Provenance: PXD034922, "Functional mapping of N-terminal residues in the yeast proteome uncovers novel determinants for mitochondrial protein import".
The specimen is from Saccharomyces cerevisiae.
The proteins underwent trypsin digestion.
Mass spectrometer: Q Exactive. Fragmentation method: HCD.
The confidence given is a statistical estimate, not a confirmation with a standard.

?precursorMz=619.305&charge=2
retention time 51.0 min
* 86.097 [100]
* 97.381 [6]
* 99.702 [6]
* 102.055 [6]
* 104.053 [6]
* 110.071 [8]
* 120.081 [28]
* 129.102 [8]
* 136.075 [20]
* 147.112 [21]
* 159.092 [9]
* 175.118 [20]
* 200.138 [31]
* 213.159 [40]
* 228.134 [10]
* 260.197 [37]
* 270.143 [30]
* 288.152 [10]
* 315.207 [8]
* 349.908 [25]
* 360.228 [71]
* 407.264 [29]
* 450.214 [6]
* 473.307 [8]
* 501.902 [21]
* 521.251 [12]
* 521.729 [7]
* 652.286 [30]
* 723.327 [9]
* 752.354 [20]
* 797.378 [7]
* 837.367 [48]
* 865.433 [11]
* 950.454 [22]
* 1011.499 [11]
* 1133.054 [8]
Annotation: imm. L/I at 86.097; y8+ at 837.367; b3-H2O+ at 270.143; y6+ at 652.286; y9+ at 950.454; y1+ at 175.118; y5+ at 521.251; b3+ at 288.152; y7+ at 723.327; y4+ at 450.214; imm. M at 104.053
Possible peptides:
1. SSLLNAMAGSMR (99%)
Calculated monoisotopic mass: 1236.5955 Da | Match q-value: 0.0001 | From protein: Oligomycin resistance ATP-dependent permease YOR1 (YOR1, P53049) | Position in protein: 628-639 | Neutral mass: 1236.595 Da